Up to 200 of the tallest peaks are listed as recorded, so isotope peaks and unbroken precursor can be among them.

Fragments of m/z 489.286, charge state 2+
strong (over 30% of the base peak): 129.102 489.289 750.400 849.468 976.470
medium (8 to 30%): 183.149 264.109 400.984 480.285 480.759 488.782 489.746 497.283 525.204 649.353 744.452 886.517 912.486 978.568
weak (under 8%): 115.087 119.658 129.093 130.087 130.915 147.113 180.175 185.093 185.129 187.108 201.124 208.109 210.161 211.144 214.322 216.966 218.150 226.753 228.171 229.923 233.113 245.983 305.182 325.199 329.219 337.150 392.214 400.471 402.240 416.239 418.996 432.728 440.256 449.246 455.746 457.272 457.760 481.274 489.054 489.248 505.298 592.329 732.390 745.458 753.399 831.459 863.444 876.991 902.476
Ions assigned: [(147.11, "y1+"), (218.15, "y2+"), (305.18, "y3+"), (392.21, "y4+"), (505.30, "y5+"), (592.33, "y6+"), (649.35, "y7+"), (750.40, "y8+"), (849.47, "y9+"), (228.17, "b2+"), (329.22, "b3+"), (831.46, "b9+"), (129.10, "y1-H2O+"), (130.09, "y1-NH3+"), (201.12, "y2-NH3+"), (732.39, "y8-H2O+"), (210.16, "b2-H2O+"), (211.14, "b2-NH3+"), (480.29, "precursor-H2O++"), (489.29, "precursor++")]
Best hit: KVTGSLSSAK [almost certain]
Modified residues: none
Molecular formula: C41H76N12O15
Matched intensity: 56%
Cleavages seen: 9 of 9
From protein: Flap endonuclease 1 (FEN1, P39748)
Position in protein: 345-354

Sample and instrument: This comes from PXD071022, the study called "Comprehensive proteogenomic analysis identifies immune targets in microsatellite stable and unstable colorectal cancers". Sample origin: Homo sapiens. The sample: material: primary tumor tissue (colon); clinical group: colorectal adenocarcinoma; extract: HLA class I peptides (W6/32 immunoprecipitation). Keep in mind that nobody digested this sample with a protease before measuring it. Mass spectrometer: Orbitrap Ascend.